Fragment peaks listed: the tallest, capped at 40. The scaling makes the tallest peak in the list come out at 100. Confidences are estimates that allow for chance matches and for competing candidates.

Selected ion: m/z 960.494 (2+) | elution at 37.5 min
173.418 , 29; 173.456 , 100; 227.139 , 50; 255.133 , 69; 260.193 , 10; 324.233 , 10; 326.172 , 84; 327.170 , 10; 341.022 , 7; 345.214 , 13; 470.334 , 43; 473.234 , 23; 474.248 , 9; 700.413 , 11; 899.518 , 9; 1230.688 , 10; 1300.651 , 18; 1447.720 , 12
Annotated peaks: 326.17 [b3], 255.13 [b2], 227.14 [a2], 470.33 [y4], 473.23 [b4], 1300.65 [y12], 1447.72 [y13], 700.41 [y6], 260.19 [y2], 899.52 [y8]
Best candidate: (+26)-DIAFFATNDAQTEPLLK (confidence 0.75); or (+26)-DIAFFATNDAQTEPLIK (confidence 0.10)
The I/L forms fit the peaks equally well.
Neutral mass: 1918.973 Da

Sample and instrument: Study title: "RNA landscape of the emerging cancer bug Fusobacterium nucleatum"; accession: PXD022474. Sample source (organism): Fusobacterium nucleatum subsp. nucleatum ATCC 23726. Sample conditions: strain: ATCC 23726. Protein digestion was performed with trypsin. MS/MS on Orbitrap Fusion, fragmentation by HCD.